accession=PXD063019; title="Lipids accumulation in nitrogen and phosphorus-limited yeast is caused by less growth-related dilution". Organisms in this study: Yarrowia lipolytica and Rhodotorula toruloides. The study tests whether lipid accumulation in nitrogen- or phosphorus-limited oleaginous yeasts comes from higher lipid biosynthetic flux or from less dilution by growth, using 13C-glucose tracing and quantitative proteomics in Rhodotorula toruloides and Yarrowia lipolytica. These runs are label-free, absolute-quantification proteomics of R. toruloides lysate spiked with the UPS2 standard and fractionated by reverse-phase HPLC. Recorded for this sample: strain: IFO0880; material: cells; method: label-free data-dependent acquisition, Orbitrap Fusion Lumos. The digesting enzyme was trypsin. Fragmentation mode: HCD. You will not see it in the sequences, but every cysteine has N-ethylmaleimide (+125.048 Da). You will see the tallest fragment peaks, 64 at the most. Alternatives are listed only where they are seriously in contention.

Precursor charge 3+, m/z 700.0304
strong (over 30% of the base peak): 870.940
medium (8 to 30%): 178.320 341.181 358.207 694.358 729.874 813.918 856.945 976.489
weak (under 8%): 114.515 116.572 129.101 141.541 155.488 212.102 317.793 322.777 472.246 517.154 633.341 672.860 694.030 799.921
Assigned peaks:
* 358.207 = y3 +PNK
* 472.246 = y4 +N
* 729.874 = b13^2
* 813.918 = b15^2 +PA
* 870.940 = b16^2 +N
* 976.489 = b18^2 +PN
* 129.101 = y1-18
* 341.181 = y3-17
* 694.030 = precursor-18^3
* 694.358 = precursor-17^3
* 212.102 = int NP
Best candidate: AESYRRPTQLAANPANPNK 0.90
Formula: C89H144N30O29
Calculated monoisotopic mass: 2097.0715 Da
Mass error: -1.0 ppm
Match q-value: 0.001
From protein: RNA polymerase Rpc34 subunit-domain containing protein (FGENESH: predicted gene_3.663, A0A0K3CGR5)
Species: Rhodotorula toruloides